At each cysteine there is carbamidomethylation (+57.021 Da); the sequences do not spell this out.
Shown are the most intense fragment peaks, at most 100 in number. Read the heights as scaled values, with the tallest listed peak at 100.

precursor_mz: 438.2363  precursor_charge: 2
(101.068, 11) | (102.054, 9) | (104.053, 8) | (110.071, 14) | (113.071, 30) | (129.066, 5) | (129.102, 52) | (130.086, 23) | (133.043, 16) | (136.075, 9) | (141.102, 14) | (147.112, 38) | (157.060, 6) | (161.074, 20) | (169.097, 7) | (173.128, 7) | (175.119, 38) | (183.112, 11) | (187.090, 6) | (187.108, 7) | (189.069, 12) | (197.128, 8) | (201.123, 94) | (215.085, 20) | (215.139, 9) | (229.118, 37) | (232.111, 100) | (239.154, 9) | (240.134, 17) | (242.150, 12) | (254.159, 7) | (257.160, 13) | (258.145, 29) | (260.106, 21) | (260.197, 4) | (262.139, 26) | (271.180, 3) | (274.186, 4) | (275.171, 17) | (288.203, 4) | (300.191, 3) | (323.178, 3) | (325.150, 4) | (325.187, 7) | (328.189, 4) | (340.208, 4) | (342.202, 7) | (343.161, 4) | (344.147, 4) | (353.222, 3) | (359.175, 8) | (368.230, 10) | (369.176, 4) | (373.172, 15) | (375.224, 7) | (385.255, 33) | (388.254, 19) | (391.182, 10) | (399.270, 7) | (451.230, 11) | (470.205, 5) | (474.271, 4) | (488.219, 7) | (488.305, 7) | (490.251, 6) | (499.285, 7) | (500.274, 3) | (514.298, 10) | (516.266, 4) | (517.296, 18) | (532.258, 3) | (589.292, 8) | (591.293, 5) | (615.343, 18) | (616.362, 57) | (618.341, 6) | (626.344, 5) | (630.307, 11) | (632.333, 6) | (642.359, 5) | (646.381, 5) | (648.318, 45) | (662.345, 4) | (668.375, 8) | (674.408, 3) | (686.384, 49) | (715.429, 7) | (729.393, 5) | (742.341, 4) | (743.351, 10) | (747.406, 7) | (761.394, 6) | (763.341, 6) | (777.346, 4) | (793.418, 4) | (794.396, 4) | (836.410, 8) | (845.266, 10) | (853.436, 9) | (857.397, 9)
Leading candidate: CVVEIQK
Certainty: 0.99
Modifications: only the fixed ones
Molecular formula: C37H66N10O12S
Calculated monoisotopic mass: 874.4582 Da
Backbone bonds with an ion: 6 of 6
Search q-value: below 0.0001
Stretches of unproven order: none
Fragment ions: 232.111 a2, 616.362 y5, 129.102 y1-H2O, 147.112 y1, 258.145 y2-NH3, 130.086 y1-NH3, 260.106 b2, 388.254 y3, 517.296 y4, 275.171 y2, 133.043 a1, 257.160 y2-H2O, 102.054 imm E, 359.175 b3, 342.202 internal VEI, 715.429 y6, 499.285 y4-H2O, 488.219 b4, 470.205 b4-H2O, 500.274 y4-NH3

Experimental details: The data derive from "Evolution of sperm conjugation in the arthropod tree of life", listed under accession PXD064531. Sample conditions: organism: Cuerna striata; material: spermatostyles (pooled from several males); extract: SDS-PAGE gel slice, in-gel tryptic digest; fraction: gel slice 2. The peptides come from proteins digested with trypsin. The peptides were measured on Orbitrap Fusion Lumos.